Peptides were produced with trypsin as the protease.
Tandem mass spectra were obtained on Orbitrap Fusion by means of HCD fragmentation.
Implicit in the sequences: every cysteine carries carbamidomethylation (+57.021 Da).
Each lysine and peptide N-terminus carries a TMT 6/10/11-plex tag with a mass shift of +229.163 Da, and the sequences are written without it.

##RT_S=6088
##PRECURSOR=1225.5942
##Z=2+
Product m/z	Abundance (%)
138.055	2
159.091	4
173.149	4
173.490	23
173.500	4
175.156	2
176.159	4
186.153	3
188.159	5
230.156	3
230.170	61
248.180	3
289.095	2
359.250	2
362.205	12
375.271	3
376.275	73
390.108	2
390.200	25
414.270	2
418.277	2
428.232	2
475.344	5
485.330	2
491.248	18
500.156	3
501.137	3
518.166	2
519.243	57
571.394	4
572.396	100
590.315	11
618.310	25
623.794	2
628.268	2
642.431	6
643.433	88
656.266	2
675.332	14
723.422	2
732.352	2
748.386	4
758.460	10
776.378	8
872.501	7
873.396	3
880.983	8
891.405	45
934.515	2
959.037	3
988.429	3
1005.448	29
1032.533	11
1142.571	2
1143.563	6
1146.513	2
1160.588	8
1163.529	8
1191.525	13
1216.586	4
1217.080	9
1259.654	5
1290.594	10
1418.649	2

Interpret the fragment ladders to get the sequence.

The neutral mass is 2449.174 Da for the 2+ precursor at m/z 1225.5942.

y ions, from the C-terminus, starting at water plus a proton (19.018):
y1 376.275: +357.257 = K(+229.16)
y2 475.344: +99.069 = V
y3 572.396: +97.052 = P
y4 643.433: +71.037 = A
y5 758.460: +115.027 = D
y6 872.501: +114.041 = N
y7 1032.533: +160.032 = C(+57.02)
y8 1160.588: +128.055 = Q
y9 1259.654: +99.066 = V
What is left from the last y ion to MH+: 1190.53 = a gap, not read here

b ladder, read from the N-terminal end, beginning with a proton (1.007):
b1 390.200: +389.193 = C(+57.02) with the terminal +229.16
b2 519.243: +129.043 = E
b3 618.310: +99.067 = V
b4 675.332: +57.022 = G
b5 776.378: +101.046 = T
b6 891.405: +115.027 = D
b7 1005.448: +114.043 = N
b8 1191.525: +186.077 = W
b9 1290.594: +99.069 = V
b10 1418.649: +128.055 = Q

The matched peptide reads CEVGTDNWVQCNDAPVK and has a calculated mass of 2449.177 Da.

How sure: very high, 99%
Assigned peaks:
mz,ion
572.396,y3
643.433,y4
376.275,y1
230.170,intact tag
519.243,b2
891.405,b6
1005.448,b7
390.200,b1
618.310,b3
491.248,a2
675.332,b4
1191.525,b8
362.205,a1
590.315,a3
1032.533,y7
1290.594,b9
758.460,y5
1217.080,parent-NH3²⁺
1163.529,a8
1160.588,y8
776.378,b5
872.501,y6
1143.563,y8-NH3
1259.654,y9
475.344,y2
748.386,a5
159.091,imm(W)
1216.586,parent-H2O²⁺
988.429,b7-NH3
873.396,b6-H2O
518.166,int. QCND
390.108,int. CND
1142.571,y8-H2O
1418.649,b10
289.095,int. QC
359.250,y1-NH3